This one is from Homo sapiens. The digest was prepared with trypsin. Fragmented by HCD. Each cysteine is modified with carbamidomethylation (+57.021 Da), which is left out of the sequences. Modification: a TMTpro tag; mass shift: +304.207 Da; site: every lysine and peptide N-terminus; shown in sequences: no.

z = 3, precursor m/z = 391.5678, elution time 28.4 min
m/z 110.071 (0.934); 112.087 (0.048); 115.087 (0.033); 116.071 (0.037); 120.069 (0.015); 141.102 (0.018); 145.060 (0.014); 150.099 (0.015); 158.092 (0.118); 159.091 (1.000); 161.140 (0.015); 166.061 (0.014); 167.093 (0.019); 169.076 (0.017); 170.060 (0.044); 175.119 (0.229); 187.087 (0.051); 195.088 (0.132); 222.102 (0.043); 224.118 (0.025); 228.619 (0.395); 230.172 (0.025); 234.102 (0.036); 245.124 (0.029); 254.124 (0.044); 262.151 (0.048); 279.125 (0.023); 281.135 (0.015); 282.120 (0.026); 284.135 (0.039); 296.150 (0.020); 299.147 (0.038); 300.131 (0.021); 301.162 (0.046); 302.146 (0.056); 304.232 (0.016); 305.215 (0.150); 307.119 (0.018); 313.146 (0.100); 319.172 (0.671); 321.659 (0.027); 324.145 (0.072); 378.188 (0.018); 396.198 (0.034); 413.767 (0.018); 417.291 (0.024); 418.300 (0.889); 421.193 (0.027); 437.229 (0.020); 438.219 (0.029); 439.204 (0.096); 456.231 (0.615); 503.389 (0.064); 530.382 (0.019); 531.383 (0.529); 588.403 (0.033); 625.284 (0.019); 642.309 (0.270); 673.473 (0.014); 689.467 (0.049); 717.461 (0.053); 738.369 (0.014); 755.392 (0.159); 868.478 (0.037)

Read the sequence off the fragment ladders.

The precursor m/z of 391.5678 at charge 3+ translates to a neutral mass of 1171.682 Da.

y ladder (C-terminus first), start = water + proton (19.018):
y1 175.119: +156.101 = R
y2 262.151: +87.032 = S
y3 319.172: +57.021 = G
y4 456.231: +137.059 = H
y5 642.309: +186.078 = W
y6 755.392: +113.083 = L/I
From the end of the y ladder to the whole peptide (MH+): 417.30 = L/I with the terminal +304.21

b-ion series, N-terminus onward, starting at 1.007 (a proton):
b1 418.300: +417.293 = L/I with the terminal +304.21
b2 531.383: +113.083 = L/I
b3 717.461: +186.078 = W

Spectrum assigned to LLWHGSR (calc. 1171.679 Da). Note that the steps do not separate L from I.

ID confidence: confident
Explained peaks: 110.071 H immonium, 112.087 R-NH3 immonium, 145.060 int(GS), 158.092 y(1)-NH3, 159.091 W immonium, 167.093 int(HG-CO), 175.119 y(1), 195.088 int(HG), 228.619 y(4)^2, 245.124 y(2)-NH3, 262.151 y(2), 282.120 int(HGS), 296.150 int(WH-CO), 301.162 y(3)-H2O, 302.146 y(3)-NH3, 305.215 tag ion, 313.146 y(5)-NH3^2, 319.172 y(3), 321.659 y(5)^2, 324.145 int(WH), 418.300 b(1), 437.229 int(LWH), 438.219 y(4)-H2O, 439.204 y(4)-NH3, 456.231 y(4), 503.389 a(2), 531.383 b(2), 625.284 y(5)-NH3, 642.309 y(5), 689.467 a(3), 717.461 b(3), 738.369 y(6)-NH3, 755.392 y(6)